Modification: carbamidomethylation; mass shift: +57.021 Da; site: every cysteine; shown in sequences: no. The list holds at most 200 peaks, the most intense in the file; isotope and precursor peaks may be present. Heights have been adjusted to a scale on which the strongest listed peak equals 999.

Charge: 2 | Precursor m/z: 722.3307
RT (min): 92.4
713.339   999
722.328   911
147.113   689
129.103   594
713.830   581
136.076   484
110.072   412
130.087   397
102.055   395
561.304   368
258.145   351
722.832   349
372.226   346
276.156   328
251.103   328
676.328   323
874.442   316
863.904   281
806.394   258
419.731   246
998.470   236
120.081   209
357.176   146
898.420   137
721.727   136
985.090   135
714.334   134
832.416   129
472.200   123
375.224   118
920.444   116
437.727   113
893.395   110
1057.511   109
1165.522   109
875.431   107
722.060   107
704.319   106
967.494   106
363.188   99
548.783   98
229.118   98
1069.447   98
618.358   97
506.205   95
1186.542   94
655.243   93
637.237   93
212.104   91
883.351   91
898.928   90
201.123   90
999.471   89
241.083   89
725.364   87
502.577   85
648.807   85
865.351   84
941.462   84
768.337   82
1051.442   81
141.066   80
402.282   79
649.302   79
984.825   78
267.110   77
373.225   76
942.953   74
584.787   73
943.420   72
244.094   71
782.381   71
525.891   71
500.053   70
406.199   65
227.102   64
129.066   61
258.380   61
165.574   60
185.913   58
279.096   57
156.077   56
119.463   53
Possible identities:
1. EQEHMIN[+0.9840]WVEK (confident)
PTMs: deamidation on N7
Calculated monoisotopic mass: 1442.6500 Da
Precursor mass error: -2.2 ppm
Bond coverage: 9 of 10
Protein: ATP synthase peripheral stalk subunit b, mitochondrial (ATP5PB, P24539)
Residues: 211-221
Residues whose order the peaks leave open: E1-Q2
Peak identities:
* 102.055 = a1
* 110.072 = imm(H)
* 129.103 = y1-H2O
* 130.087 = y1-NH3
* 147.113 = y1
* 201.123 = internal-IN[+0.9840]-CO
* 229.118 = internal-IN[+0.9840]
* 241.083 = b2-NH3
* 258.145 = y2-H2O
* 267.110 = internal-EH
* 276.156 = y2
* 375.224 = y3
* 506.205 = b4-H2O
* 561.304 = y4
* 584.787 = y9-H2O++
* 637.237 = b5-H2O
* 648.807 = y10-H2O++
* 655.243 = b5
* 676.328 = y5
* 713.339 = prec-H2O++
* 713.830 = prec-NH3++
* 714.334 = prec-NH3++ isotope
* 722.328 = prec++
* 722.832 = prec++ isotope
* 768.337 = b6
* 865.351 = b7-H2O
* 883.351 = b7
* 920.444 = y7
* 1051.442 = b8-H2O
* 1057.511 = y8
* 1069.447 = b8
* 1186.542 = y9

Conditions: The sample was prepared from Homo sapiens. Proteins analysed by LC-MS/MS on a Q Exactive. Experimental condition: method: Q Exactive, LC-MS/MS. Proteins were subjected to digestion with trypsin. Ion dissociation was performed by HCD.